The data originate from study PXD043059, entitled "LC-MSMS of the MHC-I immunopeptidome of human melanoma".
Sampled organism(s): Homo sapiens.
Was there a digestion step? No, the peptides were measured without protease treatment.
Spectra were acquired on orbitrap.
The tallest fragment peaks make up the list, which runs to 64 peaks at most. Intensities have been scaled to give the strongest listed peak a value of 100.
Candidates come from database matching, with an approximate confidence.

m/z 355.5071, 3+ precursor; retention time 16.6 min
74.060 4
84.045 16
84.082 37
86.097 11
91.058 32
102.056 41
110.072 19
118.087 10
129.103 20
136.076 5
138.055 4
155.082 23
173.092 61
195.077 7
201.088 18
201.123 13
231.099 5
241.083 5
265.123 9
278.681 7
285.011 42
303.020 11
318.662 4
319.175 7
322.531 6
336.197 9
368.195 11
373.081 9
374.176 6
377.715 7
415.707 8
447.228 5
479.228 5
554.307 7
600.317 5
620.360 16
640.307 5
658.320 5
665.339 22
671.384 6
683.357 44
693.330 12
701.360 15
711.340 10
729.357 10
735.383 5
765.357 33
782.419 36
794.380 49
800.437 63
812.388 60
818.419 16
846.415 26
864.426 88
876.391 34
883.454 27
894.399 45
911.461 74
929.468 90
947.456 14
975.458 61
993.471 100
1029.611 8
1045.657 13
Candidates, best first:
#1 AEEDRKAM[+15.9949]V	confident, 99%
Mods: oxidation on M8
Intensity explained: 44%
Bond coverage: 7 of 8
Organism: Homo sapiens
Precursor neutral mass: 1063.499 Da
Residues whose order the peaks leave open: R5-K6
What each peak is:
74.060 4 unknown
84.045 16 immonium E-H2O
84.082 37 immonium K-NH3
86.097 11 unknown
91.058 32 unknown
102.056 41 immonium E
110.072 19 unknown
118.087 10 y1
129.103 20 unknown
136.076 5 unknown
138.055 4 unknown
155.082 23 unknown
173.092 61 a2
195.077 7 unknown
201.088 18 b2
201.123 13 y2-CH4SO
231.099 5 unknown
241.083 5 unknown
265.123 9 y2
278.681 7 unknown
285.011 42 unknown
303.020 11 unknown
318.662 4 unknown
319.175 7 unknown
322.531 6 unknown
336.197 9 y6-CH4SO++
368.195 11 y6++
373.081 9 unknown
374.176 6 unknown
377.715 7 unknown
415.707 8 unknown
447.228 5 y4-NH3
479.228 5 unknown
554.307 7 unknown
600.317 5 unknown
620.360 16 y5
640.307 5 unknown
658.320 5 unknown
665.339 22 unknown
671.384 6 y6-CH4SO
683.357 44 unknown
693.330 12 unknown
701.360 15 a6
711.340 10 b6-H2O
729.357 10 b6
735.383 5 y6
765.357 33 unknown
782.419 36 unknown
794.380 49 unknown
800.437 63 unknown
812.388 60 unknown
818.419 16 unknown
846.415 26 y7-H2O
864.426 88 y7
876.391 34 unknown
883.454 27 unknown
894.399 45 unknown
911.461 74 unknown
929.468 90 y8-CH4SO
947.456 14 unknown
975.458 61 y8-H2O
993.471 100 y8
1029.611 8 unknown
1045.657 13 unknown